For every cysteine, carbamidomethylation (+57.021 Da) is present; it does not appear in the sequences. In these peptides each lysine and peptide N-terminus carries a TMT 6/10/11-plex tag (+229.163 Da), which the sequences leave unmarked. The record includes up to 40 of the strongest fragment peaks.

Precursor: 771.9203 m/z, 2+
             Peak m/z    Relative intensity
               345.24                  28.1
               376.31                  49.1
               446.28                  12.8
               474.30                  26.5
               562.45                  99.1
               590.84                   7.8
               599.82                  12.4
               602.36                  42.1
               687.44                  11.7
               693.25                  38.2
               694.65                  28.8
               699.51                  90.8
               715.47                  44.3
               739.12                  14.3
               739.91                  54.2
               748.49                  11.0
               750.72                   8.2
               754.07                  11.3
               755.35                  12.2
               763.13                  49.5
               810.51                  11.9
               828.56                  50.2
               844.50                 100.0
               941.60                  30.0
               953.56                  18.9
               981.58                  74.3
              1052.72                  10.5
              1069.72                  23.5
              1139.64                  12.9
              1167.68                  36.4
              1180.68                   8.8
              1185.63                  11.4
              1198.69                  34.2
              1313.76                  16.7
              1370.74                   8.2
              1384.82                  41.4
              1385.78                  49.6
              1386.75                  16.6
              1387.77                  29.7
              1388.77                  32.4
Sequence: DEQIEHWK 0.99
Elemental formula: C64[13C]8H109N15[15N]2O20
Precursor error: +1.1 ppm
Backbone bonds with an ion: 7 of 7
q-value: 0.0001
From protein: Lysine-specific histone demethylase 1A (KDM1A, O60341)
Residues: 425-432
Observed mass: 1541.826 Da
Fragment annotation: {"376.31": "y1", "562.45": "y2", "699.51": "y3", "828.56": "y4", "941.60": "y5", "1069.72": "y6", "1198.69": "y7", "599.82": "y7++", "345.24": "b1", "474.30": "b2", "602.36": "b3", "715.47": "b4", "844.50": "b5", "981.58": "b6", "1167.68": "b7", "810.51": "y4-H2O", "1052.72": "y6-NH3", "1180.68": "y7-H2O", "590.84": "y7-H2O++", "446.28": "a2", "687.44": "a4", "953.56": "a6", "1139.64": "a7", "763.13": "precursor-H2O++"}

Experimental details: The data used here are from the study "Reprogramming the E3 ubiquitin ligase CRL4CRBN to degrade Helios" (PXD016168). Sample organism: Homo sapiens. Recorded for this sample: run type: fraction series; strain: Jurkat; material: cells; health: T-cell acute lymphoblastic leukemia cell line; time: 4 hours; tmt channels: vehicle (DMSO) x3, ALV1 1 µM, ALV2 1 µM; fraction: 12. Proteolysis: trypsin. The spectra come from Orbitrap Fusion Lumos, and fragmentation was by CID. Fragments were measured at unit resolution, so match them within 0.5 m/z.